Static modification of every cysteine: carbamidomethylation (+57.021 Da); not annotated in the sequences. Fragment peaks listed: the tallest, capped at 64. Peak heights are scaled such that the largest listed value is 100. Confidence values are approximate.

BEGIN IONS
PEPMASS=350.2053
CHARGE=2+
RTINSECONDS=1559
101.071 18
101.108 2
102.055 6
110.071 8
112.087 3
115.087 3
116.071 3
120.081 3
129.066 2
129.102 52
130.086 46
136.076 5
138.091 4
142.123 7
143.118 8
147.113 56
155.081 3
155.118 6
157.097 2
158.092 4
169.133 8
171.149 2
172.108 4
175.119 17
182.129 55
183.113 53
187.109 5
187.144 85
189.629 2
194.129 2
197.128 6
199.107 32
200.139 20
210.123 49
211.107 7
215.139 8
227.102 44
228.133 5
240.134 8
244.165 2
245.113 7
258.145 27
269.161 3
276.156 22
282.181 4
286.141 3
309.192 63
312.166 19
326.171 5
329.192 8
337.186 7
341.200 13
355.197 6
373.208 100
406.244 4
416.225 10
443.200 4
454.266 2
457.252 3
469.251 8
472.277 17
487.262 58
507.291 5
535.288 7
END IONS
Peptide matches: {"AVGVEPK": "75%", "none of these": "25%"}
Fragment matches: y3+ 373.208; b4-H2O+ 309.192; y1+ 147.113; y1-H2O+ 129.102; b3-H2O+ 210.123; y1-NH3+ 130.086; a3+ 200.139; y4+ 472.277; precursor-H2O++ 341.200; a2+ 143.118; b6-H2O+ 535.288; immonium E 102.055; y3-H2O+ 355.197; b3+ 228.133; internal VEP 326.171; internal GVE 286.141; immonium K 101.108; y2+ 244.165; y4-H2O+ 454.266

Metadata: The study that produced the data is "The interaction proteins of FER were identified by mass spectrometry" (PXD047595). The material is from Arabidopsis thaliana. The protease used was trypsin. Mass spectrometer: Q Exactive Plus. Fragmentation method: HCD.